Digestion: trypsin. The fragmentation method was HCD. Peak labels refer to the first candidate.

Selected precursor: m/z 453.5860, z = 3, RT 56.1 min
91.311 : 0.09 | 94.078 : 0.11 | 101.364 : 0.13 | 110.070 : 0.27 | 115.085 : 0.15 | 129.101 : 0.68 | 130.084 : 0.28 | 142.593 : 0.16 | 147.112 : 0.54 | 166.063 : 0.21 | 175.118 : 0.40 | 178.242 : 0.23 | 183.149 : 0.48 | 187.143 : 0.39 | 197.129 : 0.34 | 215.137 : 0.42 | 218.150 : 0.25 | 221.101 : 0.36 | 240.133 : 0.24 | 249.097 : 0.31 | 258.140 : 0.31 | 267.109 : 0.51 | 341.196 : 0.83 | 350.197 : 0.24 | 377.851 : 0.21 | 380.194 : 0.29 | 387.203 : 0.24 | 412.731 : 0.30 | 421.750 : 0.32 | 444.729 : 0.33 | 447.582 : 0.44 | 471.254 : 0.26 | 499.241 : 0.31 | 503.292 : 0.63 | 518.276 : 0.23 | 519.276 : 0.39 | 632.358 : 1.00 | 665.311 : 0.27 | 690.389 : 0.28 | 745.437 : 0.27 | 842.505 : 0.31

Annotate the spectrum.
147.112 (y1 +K), 218.150 (y2 +A), 519.276 (y5 +TEA), 632.358 (y6 +I), 745.437 (y7 +I), 842.505 (y8 +P), 421.750 (y8 2+), 267.109 (b2 +EH), 380.194 (b3 +I), 129.101 (y1-H2O), 130.084 (y1-NH3), 249.097 (b2-H2O), 499.241 (b4-H2O), 447.582 (precursor-H2O 3+), 110.070 (immonium H)

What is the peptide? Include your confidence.
EHIHPIITEAAK (0.99)